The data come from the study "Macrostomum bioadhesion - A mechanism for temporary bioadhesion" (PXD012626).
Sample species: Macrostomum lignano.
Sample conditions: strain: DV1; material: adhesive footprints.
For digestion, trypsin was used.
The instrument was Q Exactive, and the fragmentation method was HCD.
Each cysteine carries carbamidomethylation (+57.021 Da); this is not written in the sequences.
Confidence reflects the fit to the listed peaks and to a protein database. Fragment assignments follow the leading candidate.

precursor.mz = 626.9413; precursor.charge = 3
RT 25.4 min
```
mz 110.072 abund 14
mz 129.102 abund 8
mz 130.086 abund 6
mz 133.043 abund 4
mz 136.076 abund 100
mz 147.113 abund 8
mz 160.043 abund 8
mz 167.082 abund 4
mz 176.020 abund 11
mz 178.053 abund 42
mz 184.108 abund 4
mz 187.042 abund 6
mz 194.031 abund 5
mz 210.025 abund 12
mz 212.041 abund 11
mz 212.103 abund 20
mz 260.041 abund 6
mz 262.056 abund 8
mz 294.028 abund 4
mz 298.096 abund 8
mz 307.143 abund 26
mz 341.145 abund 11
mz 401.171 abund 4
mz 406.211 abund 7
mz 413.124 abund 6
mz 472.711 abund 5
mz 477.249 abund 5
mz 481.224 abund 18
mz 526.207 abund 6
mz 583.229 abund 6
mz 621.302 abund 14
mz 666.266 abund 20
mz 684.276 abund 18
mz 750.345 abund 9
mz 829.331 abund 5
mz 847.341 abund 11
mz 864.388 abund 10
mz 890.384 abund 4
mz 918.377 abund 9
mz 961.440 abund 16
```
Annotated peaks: 147.11 is y1+ +K, 307.14 is y2+ +C, 406.21 is y3+ +V, 477.25 is y4+ +A, 621.30 is y6+ +GS, 750.35 is y7+ +E, 864.39 is y8+ +N, 961.44 is y9+ +P, 481.22 is y9++, 298.10 is b2+ +HC, 413.12 is b3+ +D, 526.21 is b4+ +L, 583.23 is b5+ +G, 684.28 is b6+ +T, 847.34 is b7+ +Y, 918.38 is b8+ +A, 129.10 is y1-H2O+, 130.09 is y1-NH3+, 472.71 is y9-NH3++, 666.27 is b6-H2O+, 829.33 is b7-H2O+, 890.38 is a8+, 184.11 is internal-PN-CO, 212.10 is internal-PN, 341.15 is internal-PNE, 110.07 is immonium H, 133.04 is immonium C(cam), 136.08 is immonium Y
Putative peptide: HCDLGTYAPNEGSAVCK
Conf.: 0.99
Mods: only the fixed ones | Elemental formula: C77H119N23O28S2 | Calculated mass: 1877.8036 Da | Explained intensity: 76% | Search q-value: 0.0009 | Neutral mass: 1877.802 Da